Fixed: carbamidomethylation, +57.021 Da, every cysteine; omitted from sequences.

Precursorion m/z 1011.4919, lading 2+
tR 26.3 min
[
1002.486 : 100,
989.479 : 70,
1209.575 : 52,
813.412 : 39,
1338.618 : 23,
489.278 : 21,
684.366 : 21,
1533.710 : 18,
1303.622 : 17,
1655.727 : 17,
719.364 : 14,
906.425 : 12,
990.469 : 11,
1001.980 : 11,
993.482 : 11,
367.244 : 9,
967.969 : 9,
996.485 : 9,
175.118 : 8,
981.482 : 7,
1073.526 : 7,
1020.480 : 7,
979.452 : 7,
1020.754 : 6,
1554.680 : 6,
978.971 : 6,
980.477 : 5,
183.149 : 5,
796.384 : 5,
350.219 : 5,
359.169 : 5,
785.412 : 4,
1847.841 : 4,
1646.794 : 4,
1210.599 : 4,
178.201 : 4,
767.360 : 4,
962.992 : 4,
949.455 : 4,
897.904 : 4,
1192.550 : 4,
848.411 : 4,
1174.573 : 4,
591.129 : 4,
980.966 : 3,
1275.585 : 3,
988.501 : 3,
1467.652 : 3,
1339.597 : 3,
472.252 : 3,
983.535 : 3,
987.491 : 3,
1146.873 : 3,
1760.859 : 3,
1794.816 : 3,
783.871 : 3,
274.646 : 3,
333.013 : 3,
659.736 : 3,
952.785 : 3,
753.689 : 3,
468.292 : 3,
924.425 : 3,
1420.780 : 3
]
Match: PLRTSEEPYTETELNSR
Est. probability: 0.99
Modifications: none; Elemental formula: C85H136N24O33; Error: -0.5 ppm; Share of listed intensity explained: 67%; Bond coverage: 13 of 16; Order taken from the database: P1-L2, P8-Y9, T12-E13
Fragment matches: parent-H2O²⁺ = 1002.486 | y(10) = 1209.575 | b(7) = 813.412 | y(11) = 1338.618 | y(4) = 489.278 | b(6) = 684.366 | b(13) = 1533.710 | b(11) = 1303.622 | y(14) = 1655.727 | y(6) = 719.364 | y(15)²⁺ = 906.425 | b(3) = 367.244 | y(1) = 175.118 | b(9) = 1073.526 | y(13) = 1554.680 | a(2) = 183.149 | b(7)-NH3 = 796.384 | b(3)-NH3 = 350.219 | y(3)-NH3 = 359.169 | a(7) = 785.412 | b(16) = 1847.841 | b(14) = 1646.794 | b(13)²⁺ = 767.360 | y(8) = 949.455 | y(15)-NH3²⁺ = 897.904 | y(10)-NH3 = 1192.550 | y(7) = 848.411 | b(10) = 1174.573 | y(12) = 1467.652 | y(4)-NH3 = 472.252 | b(15) = 1760.859 | y(15)-NH3 = 1794.816 | b(4) = 468.292 | b(16)²⁺ = 924.425

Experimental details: Conditions of this sample: run type: standard. Frag. method: HCD. These are synthetic peptides, not a digest.